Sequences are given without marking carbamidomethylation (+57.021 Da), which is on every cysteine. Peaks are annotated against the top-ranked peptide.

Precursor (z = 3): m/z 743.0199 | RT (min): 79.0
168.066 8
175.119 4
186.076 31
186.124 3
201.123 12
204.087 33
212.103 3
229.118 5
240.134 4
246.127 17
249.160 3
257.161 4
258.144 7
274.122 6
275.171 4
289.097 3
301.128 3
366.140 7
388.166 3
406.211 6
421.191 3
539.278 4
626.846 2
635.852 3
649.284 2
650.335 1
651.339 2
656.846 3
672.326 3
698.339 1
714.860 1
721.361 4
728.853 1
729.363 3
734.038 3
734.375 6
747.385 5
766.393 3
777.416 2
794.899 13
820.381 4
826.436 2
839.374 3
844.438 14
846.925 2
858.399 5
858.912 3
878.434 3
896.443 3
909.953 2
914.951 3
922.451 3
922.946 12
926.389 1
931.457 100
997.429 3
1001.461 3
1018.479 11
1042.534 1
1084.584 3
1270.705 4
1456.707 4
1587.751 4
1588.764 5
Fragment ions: 275.171 [y2], 406.211 [y3], 650.335 [y5], 747.385 [y6], 844.438 [y7], 1042.534 [y9], 656.846 [y11++], 721.361 [y12++], 794.899 [y13++], 274.122 [b2], 421.191 [b3], 820.381 [b6], 1018.479 [b8], 1456.707 [b12], 728.853 [b12++], 1587.751 [b13], 858.399 [b14++], 257.161 [y2-H2O], 258.144 [y2-NH3], 1001.461 [b8-NH3], 246.127 [a2], 168.066 [HexNAc-2H2O oxonium], 186.076 [HexNAc-H2O oxonium], 204.087 [HexNAc oxonium], 366.140 [HexHexNAc oxonium], 931.457 [Y0++], 1588.764 [b13 M+1]
Top hit: CLFENRPT[+365.1322]PPPFMQK
Certainty: 0.90
PTMs: O-linked sugar of composition HexNAc1Hex1 on T8 | Error: +1.9 ppm | Explained intensity: 71% | Backbone bonds with an ion: 10 of 14 | Taxon: Nematostella vectensis

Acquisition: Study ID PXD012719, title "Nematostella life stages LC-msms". The sample analysed here came from Nematostella vectensis. The peptides result from digestion with trypsin. For these measurements the instrument was Q Exactive and fragmentation was done by HCD.